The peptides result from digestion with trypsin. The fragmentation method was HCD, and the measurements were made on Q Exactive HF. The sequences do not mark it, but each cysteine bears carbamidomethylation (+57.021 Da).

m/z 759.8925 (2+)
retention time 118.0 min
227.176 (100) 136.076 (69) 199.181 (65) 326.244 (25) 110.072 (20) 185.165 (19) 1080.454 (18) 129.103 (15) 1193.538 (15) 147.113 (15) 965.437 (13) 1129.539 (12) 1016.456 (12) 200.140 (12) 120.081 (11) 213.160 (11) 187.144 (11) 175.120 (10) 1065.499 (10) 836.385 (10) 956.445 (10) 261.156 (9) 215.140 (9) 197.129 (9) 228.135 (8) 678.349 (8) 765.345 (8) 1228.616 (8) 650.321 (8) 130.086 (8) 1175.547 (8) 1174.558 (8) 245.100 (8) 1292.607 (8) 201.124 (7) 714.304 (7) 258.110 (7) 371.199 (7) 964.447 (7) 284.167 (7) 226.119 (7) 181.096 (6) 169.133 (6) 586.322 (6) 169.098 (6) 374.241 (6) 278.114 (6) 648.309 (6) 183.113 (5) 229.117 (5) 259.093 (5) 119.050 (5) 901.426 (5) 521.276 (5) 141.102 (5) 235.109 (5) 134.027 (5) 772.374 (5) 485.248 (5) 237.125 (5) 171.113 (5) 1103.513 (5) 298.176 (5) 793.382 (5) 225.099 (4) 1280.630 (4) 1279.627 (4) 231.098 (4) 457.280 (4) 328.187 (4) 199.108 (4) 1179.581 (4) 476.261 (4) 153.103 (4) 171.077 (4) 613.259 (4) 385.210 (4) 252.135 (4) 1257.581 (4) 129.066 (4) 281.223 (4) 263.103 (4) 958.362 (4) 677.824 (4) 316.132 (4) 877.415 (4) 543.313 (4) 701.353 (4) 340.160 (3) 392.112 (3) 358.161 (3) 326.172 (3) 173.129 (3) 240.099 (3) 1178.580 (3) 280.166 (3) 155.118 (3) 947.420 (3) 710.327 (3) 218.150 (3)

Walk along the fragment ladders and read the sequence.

Precursor m/z 759.8925 at 2+ works out to 1517.770 Da neutral mass.

y ladder (C-terminus first), start = water + proton (19.018):
y1 147.113: +128.095 = K
y2 261.156: +114.043 = N
y3 374.241: +113.085 = L/I
y4 521.276: +147.035 = M(+15.99)
y5 650.321: +129.045 = E
y6 765.345: +115.024 = D
y7 836.385: +71.040 = A
y9 1080.454: +244.069 = a mass that would fit D + E, or M(+15.99) + P
y10 1193.538: +113.084 = L/I
y11 1292.607: +99.069 = V
Mass difference, last y ion to MH+: 226.17 = a mass that would fit L/I + L/I

Reading from the N-terminal end, the b series starts at a proton (1.007):
b2 227.176: +226.169 = a mass that would fit L/I + L/I
b3 326.244: +99.068 = V

What the steps support is <gap 226.169>VL<gap 244.069>ADEM[Oxidation]LNK; they leave the rest open. Leu and Ile weigh the same, so both are written L.

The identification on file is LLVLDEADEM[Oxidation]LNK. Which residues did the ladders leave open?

LL weighs 226.168, for the gap of 226.169.
DE weighs 244.070, for the gap of 244.069.
The whole peptide comes to 1517.765 Da, against 1517.770 measured.

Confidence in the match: very strong
Peak assignments: 129.103 is y_1-H2O | 130.086 is y_1-NH3 | 147.113 is y_1 | 199.181 is a_2 | 227.176 is b_2 | 261.156 is y_2 | 326.244 is b_3 | 328.187 is int VLD | 358.161 is int LDE | 374.241 is y_3 | 392.112 is int DEM[Oxidation] | 457.280 is y_4-CH4SO | 521.276 is y_4 | 586.322 is y_5-CH4SO | 650.321 is y_5 | 765.345 is y_6 | 836.385 is y_7 | 901.426 is y_8-CH4SO | 947.420 is y_8-H2O | 1016.456 is y_9-CH4SO | 1080.454 is y_9 | 1129.539 is y_10-CH4SO | 1193.538 is y_10 | 1228.616 is y_11-CH4SO | 1292.607 is y_11